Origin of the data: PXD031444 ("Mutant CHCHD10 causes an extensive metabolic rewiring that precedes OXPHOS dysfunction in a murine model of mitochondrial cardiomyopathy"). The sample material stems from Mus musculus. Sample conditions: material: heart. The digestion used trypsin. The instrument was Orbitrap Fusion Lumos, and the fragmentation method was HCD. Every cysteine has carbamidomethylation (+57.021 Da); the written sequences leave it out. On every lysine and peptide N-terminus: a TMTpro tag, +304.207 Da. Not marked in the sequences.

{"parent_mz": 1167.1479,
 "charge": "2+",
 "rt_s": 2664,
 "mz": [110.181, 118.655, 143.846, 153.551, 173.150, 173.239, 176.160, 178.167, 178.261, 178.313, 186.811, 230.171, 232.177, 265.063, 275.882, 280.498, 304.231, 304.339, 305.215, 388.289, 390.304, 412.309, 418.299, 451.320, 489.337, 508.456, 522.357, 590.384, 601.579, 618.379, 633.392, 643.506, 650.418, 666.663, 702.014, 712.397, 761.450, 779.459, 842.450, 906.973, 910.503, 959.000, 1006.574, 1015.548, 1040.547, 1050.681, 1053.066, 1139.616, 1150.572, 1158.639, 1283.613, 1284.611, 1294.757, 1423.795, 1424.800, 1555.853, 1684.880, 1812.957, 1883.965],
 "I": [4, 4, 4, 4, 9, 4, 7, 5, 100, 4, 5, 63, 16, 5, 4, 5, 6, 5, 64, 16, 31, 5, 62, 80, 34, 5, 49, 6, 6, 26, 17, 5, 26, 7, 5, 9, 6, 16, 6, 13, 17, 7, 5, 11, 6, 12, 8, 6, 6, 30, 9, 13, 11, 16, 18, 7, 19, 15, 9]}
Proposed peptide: LAEKDEEMEQAK
Conf.: 99%
Elemental formula: C82[13C]21H172N18[15N]6O33S; Mass error: +2.0 ppm; Intensity explained: 58%; Backbone bonds with an ion: 10 of 11
Interpreted peaks: 305.215 (cleaved tag) | 390.304 (a1+) | 418.299 (b1+) | 451.320 (y1+) | 489.337 (b2+) | 522.357 (y2+) | 590.384 (a3+) | 618.379 (b3+) | 633.392 (y3-NH3+) | 650.418 (y3+) | 712.397 (b7++) | 761.450 (y4-H2O+) | 779.459 (y4+) | 842.450 (b9++) | 910.503 (y5+) | 1050.681 (b4+) | 1150.572 (y7-H2O+) | 1158.639 (prec-NH3++) | 1283.613 (y8+) | 1284.611 (y8+ iso1) | 1294.757 (b6+) | 1423.795 (b7+) | 1424.800 (b7+ iso1)